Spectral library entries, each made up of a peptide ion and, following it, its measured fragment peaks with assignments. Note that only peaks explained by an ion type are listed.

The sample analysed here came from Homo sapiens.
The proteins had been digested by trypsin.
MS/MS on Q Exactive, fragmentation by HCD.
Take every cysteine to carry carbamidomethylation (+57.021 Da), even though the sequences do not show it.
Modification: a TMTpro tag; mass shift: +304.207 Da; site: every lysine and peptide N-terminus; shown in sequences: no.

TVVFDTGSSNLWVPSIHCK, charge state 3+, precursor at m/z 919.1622
110.0716 = 4075 (imm. H)
120.0810 = 2939 (imm. F)
159.0917 = 8184 (imm. W)
167.0818 = 826 (int(PS-18))
185.0922 = 1241 (int(PS))
202.0822 = 1201 (int(SN))
263.1028 = 1425 (int(FD))
298.0968 = 790 (int(HC))
305.2143 = 1902 (cleaved tag)
374.7085 = 3005 (y3(2+))
406.2622 = 2549 (b1)
435.2361 = 1175 (int(PSIH))
451.3202 = 5283 (y1)
487.3198 = 586 (b2-18)
505.3302 = 4302 (b2)
523.2932 = 3779 (y6(2+))
576.4050 = 646 (a3)
595.2656 = 629 (int(PSIHC))
604.3991 = 10000 (b3)
611.3506 = 8960 (y2)
748.4094 = 5942 (y3)
751.4670 = 4338 (b4)
861.4937 = 936 (y4)
866.4951 = 6997 (b5)
948.5247 = 1259 (y5)
967.5420 = 2090 (b6)
1024.5627 = 1783 (b7)
1045.5789 = 9736 (y6)
1093.5897 = 712 (b8-18)
1111.5973 = 1373 (b8)
1144.6459 = 1641 (y7)
1180.6204 = 937 (b9-18)
1198.6348 = 662 (b9)
1294.6646 = 701 (b10-18)
1312.6719 = 2983 (b10)
1425.7544 = 1998 (b11)
Posterior probability: 99%

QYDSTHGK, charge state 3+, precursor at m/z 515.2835
110.0716 = 10000 (imm. H)
136.0757 = 1247 (imm. Y)
167.0928 = 391 (int(HG-28))
195.0876 = 445 (int(HG))
211.1190 = 212 (int(TH-28))
239.1137 = 314 (int(TH))
279.0978 = 235 (int(YD))
305.2139 = 893 (cleaved tag)
323.2037 = 2084 (y3(2+))
326.1460 = 165 (int(STH))
405.2781 = 515 (a1)
433.2733 = 2634 (b1)
451.3202 = 938 (y1)
508.3412 = 5894 (y2)
556.2849 = 170 (y7(2+))
568.3413 = 205 (a2)
579.3109 = 199 (b2-17)
596.3369 = 791 (b2)
645.3995 = 1300 (y3)
711.3632 = 2559 (b3)
746.4469 = 169 (y4)
770.3994 = 287 (a4)
780.3835 = 655 (b4-18)
798.3953 = 1218 (b4)
833.4822 = 183 (y5)
871.4438 = 701 (a5)
881.4349 = 848 (b5-18)
899.4426 = 1053 (b5)
Posterior probability: 99%

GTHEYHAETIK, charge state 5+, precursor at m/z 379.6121
102.0553 = 1978 (imm. E)
110.0716 = 9409 (imm. H)
136.0757 = 1211 (imm. Y)
209.1037 = 395 (int(HA))
273.1343 = 435 (int(YH-28))
300.6745 = 1270 (b3(2+))
301.1295 = 654 (int(YH))
305.2142 = 4490 (cleaved tag)
343.8406 = 2673 (b6(3+))
365.1988 = 935 (b4(2+))
410.5334 = 760 (b8(3+))
430.1715 = 392 (int(HEY))
444.2204 = 446 (b9(3+))
446.7292 = 912 (b5(2+))
451.3200 = 10000 (y1)
463.2840 = 1766 (b2)
515.2573 = 3999 (b6(2+))
550.7766 = 1426 (b7(2+))
615.2969 = 672 (b8(2+))
729.3860 = 688 (b4)
892.4438 = 861 (b5)
Posterior probability: 99%